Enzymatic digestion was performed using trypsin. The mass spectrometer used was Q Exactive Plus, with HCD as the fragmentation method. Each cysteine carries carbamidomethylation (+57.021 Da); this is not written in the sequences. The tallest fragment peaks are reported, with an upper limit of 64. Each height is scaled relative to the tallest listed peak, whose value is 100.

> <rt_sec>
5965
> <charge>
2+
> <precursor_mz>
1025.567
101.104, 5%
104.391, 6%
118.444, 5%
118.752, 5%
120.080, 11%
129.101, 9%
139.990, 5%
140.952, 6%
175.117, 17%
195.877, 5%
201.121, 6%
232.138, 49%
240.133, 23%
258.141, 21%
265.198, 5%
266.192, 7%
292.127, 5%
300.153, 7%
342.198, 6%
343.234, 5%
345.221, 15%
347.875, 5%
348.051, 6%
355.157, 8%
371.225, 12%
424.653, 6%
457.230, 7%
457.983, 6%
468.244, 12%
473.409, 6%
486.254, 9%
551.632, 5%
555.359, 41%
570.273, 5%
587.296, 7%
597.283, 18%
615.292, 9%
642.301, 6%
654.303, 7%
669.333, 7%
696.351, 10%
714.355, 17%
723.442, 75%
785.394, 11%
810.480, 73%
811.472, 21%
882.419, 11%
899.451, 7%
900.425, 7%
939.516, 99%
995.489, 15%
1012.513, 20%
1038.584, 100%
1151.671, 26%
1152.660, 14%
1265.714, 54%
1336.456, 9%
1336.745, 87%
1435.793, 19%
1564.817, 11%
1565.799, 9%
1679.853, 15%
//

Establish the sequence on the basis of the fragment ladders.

The precursor sits at m/z 1025.567 with charge 2+, so the neutral mass is 2049.119 Da.

y series, read from the C-terminus, beginning at water plus a proton (19.018):
y1 175.117: +156.099 = R
y2 232.138: +57.021 = G
y3 345.221: +113.083 = L/I
y5 555.359: +210.138 = a gap consistent with L/I + P
y7 723.442: +168.083 = a gap consistent with A + P
y8 810.480: +87.038 = S
y9 939.516: +129.036 = E
y10 1038.584: +99.068 = V
y11 1151.671: +113.087 = L/I
y12 1265.714: +114.043 = N
y13 1336.745: +71.031 = A
The last y ion falls 713.38 short of MH+, which corresponds to residues not identified by this step

b ions in order from the N-terminus, measured from a proton (1.007):
b 258.141: +257.134 = a gap consistent with A + W, or E + K, or R + T
b 371.225: +113.084 = L/I
b 486.254: +115.029 = D
b 615.292: +129.038 = E
b 714.355: +99.063 = V
b 785.394: +71.039 = A
b 899.451: +114.057 = N

These steps get as far as [gap 257.134]LDEVANLVES[gap 168.083][gap 210.138]LGR, leaving the gaps open. L = Leu or Ile.

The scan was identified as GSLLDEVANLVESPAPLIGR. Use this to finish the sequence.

257.134: GSL, 257.138 by calculation
168.083: PA, 168.090 by calculation
210.138: PL, 210.137 by calculation
The peptide's calculated mass is 2049.111 Da.

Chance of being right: 99%
Fragment matches:
  1038.58 y10
  939.52 y9
  1336.75 y13
  723.44 y7
  810.48 y8
  1265.71 y12
  232.14 y2
  555.36 y5
  1151.67 y11
  240.13 b3-H2O
  258.14 b3
  1012.51 b10
  1435.79 y14
  597.28 b6-H2O
  714.36 b7
  175.12 y1
  345.22 y3
  1679.85 y16
  995.49 b10-NH3
  371.23 b4
  468.24 b5-H2O
  882.42 b9-NH3
  785.39 b8
  696.35 b7-H2O
  615.29 b6
  486.25 b5
  300.15 int EVA
  587.30 a6
  899.45 b9
  201.12 int SL
  342.20 int LLD
  343.23 a4